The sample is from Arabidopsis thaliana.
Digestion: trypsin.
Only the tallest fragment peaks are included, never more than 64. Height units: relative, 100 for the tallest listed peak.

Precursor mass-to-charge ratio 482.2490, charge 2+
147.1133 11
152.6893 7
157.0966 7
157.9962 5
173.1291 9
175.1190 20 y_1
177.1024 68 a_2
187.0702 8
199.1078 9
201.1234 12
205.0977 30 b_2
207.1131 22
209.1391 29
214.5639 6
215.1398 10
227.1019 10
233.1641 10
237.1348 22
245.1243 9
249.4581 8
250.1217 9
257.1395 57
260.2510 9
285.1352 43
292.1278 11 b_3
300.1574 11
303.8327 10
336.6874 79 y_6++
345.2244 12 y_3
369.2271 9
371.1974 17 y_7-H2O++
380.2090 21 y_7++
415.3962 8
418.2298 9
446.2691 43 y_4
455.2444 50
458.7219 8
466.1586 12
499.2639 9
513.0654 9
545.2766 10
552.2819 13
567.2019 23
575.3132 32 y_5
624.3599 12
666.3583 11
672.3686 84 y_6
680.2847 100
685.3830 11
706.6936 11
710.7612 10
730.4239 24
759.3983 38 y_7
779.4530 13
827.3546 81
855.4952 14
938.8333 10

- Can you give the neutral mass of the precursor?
  Mass (neutral) 962.483 Da, computed as (m/z − 1.00728) × 2.

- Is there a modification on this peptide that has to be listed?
  The answer is no.

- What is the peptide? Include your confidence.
  GFSPETLGR
Estimated probability: 99%

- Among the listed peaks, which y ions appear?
  y1, y3, y4, y5, y6 and y7.

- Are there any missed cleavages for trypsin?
  None.

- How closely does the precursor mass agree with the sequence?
  The theoretical value, m/z 482.2483, yields a relative error of +1.4 ppm.